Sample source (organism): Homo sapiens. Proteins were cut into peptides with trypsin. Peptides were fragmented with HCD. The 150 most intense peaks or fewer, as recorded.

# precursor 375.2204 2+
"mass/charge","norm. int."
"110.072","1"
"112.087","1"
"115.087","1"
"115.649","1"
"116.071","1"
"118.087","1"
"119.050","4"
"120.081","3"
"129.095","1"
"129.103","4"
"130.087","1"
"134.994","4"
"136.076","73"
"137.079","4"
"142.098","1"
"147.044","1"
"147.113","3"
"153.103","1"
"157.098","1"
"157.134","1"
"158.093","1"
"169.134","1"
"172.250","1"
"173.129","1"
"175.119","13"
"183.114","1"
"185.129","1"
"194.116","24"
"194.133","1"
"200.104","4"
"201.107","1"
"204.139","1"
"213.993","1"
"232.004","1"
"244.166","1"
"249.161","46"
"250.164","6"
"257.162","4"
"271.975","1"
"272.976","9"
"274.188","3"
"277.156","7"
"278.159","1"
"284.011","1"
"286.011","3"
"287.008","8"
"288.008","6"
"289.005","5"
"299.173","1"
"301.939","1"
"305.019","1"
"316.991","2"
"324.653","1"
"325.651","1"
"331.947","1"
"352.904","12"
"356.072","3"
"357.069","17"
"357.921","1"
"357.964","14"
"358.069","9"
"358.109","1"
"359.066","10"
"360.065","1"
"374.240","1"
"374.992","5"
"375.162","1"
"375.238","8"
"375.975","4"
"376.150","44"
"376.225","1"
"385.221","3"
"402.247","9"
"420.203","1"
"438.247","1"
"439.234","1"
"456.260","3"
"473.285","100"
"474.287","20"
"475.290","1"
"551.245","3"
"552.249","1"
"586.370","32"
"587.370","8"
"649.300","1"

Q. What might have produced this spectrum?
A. YLAQVR
Reliability: high

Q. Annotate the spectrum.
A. 175.119: y1 | 274.188: y2 | 402.247: y3 | 473.285: y4 | 586.370: y5 | 277.156: b2 | 158.093: y1-NH3 | 257.162: y2-NH3 | 385.221: y3-NH3 | 456.260: y4-NH3 | 249.161: a2 | 157.134: internal-LA-CO | 185.129: internal-LA | 200.104: internal-AQ | 299.173: internal-AQV | 112.087: imm. R-NH3 | 136.076: imm. Y | 137.079: imm. Y M+1 | 201.107: internal-AQ M+1 | 250.164: a2 M+1 | 278.159: b2 M+1 | 474.287: y4 M+1 | 475.290: y4 M+2 | 587.370: y5 M+1

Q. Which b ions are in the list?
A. b2.

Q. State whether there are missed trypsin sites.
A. Missed cleavages: none.

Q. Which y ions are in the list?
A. y1, y2, y3, y4 and y5.